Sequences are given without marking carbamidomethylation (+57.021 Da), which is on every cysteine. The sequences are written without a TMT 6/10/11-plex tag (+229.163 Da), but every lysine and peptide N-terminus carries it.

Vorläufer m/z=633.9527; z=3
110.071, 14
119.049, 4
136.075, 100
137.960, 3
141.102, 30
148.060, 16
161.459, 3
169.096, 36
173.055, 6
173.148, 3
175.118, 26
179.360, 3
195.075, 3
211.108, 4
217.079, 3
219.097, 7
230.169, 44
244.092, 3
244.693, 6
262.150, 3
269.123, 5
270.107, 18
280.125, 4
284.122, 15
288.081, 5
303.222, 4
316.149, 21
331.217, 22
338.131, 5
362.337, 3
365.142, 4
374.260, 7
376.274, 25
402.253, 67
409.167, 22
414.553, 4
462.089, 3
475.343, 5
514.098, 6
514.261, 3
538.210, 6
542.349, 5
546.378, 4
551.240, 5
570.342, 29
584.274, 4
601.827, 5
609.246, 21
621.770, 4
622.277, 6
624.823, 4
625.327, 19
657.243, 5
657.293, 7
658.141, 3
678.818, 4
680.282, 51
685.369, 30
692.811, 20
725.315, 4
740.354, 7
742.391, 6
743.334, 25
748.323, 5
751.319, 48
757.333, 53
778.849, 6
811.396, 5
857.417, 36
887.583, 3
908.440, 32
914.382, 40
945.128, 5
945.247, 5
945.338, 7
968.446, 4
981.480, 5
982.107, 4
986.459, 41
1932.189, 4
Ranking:
1. TAPADGDEYAAAEAPAE and a sodium ion in place of a proton (+21.982 Da), position not fixed by the fragments - strong
Observed mass: 1898.836 Da
Fragment assignments: 136.08 = immonium Y | 402.25 = b2 | 680.28 = y7 | 751.32 = y8 | 230.17 = intact tag | 986.46 = b8 | 914.38 = y9 | 857.42 = b7 | 169.10 = internal AP | 141.10 = internal AP-CO | 685.37 = b5 | 570.34 = b4 | 331.22 = b1 | 609.25 = y6 | 316.15 = y3 | 148.06 = y1 | 284.12 = internal PAD | 374.26 = a2 | 219.10 = y2 | 742.39 = b6 | 538.21 = y5 | 173.06 = internal DG | 288.08 = internal DGD | 542.35 = a4 | 365.14 = internal AAAE[+21.9819] | 968.45 = b8-H2O | 303.22 = a1 | 244.09 = internal ADG

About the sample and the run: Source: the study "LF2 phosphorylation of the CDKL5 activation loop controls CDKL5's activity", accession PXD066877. Organism(s): Chlamydomonas reinhardtii. The sample: method: TMT 6-plex, Q Exactive Plus. Peptides were produced with trypsin as the protease. Fragmented using HCD.